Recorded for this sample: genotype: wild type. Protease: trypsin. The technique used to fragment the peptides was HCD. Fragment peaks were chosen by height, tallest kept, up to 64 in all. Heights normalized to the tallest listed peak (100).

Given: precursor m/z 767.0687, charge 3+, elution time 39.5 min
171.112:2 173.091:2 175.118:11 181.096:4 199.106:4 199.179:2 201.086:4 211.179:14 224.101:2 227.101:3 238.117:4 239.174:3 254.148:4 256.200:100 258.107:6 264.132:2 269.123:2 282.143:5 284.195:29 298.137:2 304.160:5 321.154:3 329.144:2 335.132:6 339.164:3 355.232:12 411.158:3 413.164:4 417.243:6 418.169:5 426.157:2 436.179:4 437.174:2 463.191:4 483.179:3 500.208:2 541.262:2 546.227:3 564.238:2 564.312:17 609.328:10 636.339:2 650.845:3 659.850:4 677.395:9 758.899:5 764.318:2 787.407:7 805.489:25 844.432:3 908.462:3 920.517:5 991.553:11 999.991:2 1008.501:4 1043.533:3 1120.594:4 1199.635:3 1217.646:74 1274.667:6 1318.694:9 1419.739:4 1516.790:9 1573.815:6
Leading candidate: (+57.02)-IIAEGANGPTTPEADKIFLER [good]
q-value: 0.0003
Fragment annotation:
171.112 2 b1+
173.091 2 int. AE-CO
175.118 11 y1+
181.096 4 int. PT-H2O
199.106 4 int. PT
199.179 2 unknown
201.086 4 int. AE
211.179 14 unknown
224.101 2 unknown
227.101 3 int. PE
238.117 4 unknown
239.174 3 unknown
254.148 4 unknown
256.200 100 a2+
258.107 6 int. AEG
264.132 2 unknown
269.123 2 int. NGP
282.143 5 unknown
284.195 29 b2+
298.137 2 int. PEA
304.160 5 y2+
321.154 3 unknown
329.144 2 int. AEGA
335.132 6 unknown
339.164 3 unknown
355.232 12 b3+
411.158 3 unknown
413.164 4 int. PEAD
417.243 6 y3+
418.169 5 unknown
426.157 2 unknown
436.179 4 unknown
437.174 2 unknown
463.191 4 unknown
483.179 3 unknown
500.208 2 unknown
541.262 2 int. PEADK
546.227 3 unknown
564.238 2 unknown
564.312 17 y4+
609.328 10 y10++
636.339 2 unknown
650.845 3 y11-H2O++
659.850 4 y11++
677.395 9 y5+
758.899 5 y13++
764.318 2 unknown
787.407 7 y14++
805.489 25 y6+
844.432 3 y15++
908.462 3 y17++
920.517 5 y7+
991.553 11 y8+
999.991 2 y19-NH3++
1008.501 4 y19++
1043.533 3 unknown
1120.594 4 y9+
1199.635 3 y10-H2O+
1217.646 74 y10+
1274.667 6 unknown
1318.694 9 y11+
1419.739 4 y12+
1516.790 9 y13+
1573.815 6 y14+